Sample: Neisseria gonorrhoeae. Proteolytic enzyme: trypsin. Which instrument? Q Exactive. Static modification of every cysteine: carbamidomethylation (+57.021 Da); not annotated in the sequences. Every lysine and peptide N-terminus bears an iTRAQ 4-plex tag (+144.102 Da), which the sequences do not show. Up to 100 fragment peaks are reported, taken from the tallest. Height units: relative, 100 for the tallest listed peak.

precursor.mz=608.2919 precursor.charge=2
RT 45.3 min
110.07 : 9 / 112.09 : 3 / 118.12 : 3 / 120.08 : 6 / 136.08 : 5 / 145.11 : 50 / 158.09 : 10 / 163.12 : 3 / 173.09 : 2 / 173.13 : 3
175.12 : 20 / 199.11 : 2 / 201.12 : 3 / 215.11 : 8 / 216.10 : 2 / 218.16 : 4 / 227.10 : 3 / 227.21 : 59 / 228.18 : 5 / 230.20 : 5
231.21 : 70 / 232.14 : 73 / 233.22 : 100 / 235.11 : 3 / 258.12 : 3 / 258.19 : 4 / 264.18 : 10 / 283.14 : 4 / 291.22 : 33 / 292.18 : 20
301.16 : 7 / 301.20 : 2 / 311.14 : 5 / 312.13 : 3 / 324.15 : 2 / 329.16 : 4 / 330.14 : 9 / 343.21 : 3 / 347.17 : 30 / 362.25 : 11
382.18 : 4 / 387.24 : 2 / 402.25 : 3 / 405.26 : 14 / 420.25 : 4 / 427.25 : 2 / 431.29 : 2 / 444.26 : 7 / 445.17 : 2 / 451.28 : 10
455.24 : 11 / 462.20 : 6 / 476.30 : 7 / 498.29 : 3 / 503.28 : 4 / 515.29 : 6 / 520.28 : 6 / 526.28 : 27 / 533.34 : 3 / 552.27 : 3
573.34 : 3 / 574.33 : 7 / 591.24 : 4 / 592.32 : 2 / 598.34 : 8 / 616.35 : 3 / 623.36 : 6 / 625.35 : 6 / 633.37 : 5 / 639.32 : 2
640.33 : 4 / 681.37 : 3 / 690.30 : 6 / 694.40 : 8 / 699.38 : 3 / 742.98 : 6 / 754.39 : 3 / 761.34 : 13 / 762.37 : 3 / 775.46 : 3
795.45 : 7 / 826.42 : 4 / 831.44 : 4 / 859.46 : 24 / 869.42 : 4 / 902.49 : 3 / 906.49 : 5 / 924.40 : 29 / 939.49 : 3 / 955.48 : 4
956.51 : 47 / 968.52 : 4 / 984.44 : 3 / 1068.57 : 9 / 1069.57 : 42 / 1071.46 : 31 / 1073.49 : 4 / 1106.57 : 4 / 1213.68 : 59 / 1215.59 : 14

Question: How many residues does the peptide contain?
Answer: Peptide length = 9 residues.

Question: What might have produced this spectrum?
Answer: FYAVEDN(+0.98)GR
P(correct): 0.99

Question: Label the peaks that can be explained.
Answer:
R-17 immonium 112.09
F immonium 120.08
Y immonium 136.08
intact tag 145.11
y1-17 158.09
y1 175.12
y2-17 215.11
y2 232.14
a1 264.18
b1 292.18
y3-18 329.16
y3-17 330.14
y3 347.17
a2 427.25
y4-17 445.17
b2 455.24
y4 462.20
a3 498.29
b3 526.28
y5 591.24
b4 625.35
y6 690.30
b5 754.39
y7 761.34
b6 869.42
y8 924.40
b7 984.44

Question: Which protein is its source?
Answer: Malic enzyme (maeB, A0A1D3FBC0), residues 241 to 249.

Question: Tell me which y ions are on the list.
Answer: y1, y2, y3, y4, y5, y6, y7 and y8.

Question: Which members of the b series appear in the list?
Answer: b1, b2, b3, b4, b5, b6 and b7.